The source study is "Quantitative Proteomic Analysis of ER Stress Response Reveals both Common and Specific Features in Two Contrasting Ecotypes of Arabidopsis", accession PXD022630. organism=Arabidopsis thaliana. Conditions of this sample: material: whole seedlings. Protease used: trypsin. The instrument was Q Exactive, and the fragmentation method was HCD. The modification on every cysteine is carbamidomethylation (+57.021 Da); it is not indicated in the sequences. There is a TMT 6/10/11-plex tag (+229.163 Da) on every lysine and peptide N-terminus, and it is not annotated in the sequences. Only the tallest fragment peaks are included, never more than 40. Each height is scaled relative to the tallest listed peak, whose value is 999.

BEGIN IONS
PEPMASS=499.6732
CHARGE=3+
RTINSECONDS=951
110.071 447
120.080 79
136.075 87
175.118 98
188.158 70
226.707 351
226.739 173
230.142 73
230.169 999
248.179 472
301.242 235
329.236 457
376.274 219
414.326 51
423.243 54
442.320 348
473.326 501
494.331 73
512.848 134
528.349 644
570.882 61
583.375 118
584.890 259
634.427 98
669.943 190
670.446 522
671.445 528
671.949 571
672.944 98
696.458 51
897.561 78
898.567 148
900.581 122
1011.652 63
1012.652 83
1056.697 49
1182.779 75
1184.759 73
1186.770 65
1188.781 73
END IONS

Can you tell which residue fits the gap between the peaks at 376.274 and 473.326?
Subtraction gives 97.052, which matches the residue mass of proline (P) (97.053).

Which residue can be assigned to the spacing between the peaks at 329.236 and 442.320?
Peak-to-peak difference 113.084; matches leucine or isoleucine (L/I), residue mass 113.084.

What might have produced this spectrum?
  VLPQKPK (confidence 99%)

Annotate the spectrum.
230.169: intact tag; 301.242: a1; 329.236: b1; 376.274: y1; 414.326: a2; 442.320: b2; 473.326: y2; 512.848: b5²⁺; 528.349: y5²⁺; 583.375: int. PQK; 584.890: y6²⁺; 696.458: int. LPQK

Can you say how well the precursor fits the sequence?
Theory gives m/z 499.6759; the error is then -5.4 ppm.

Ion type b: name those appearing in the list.
b1, b2 and b5.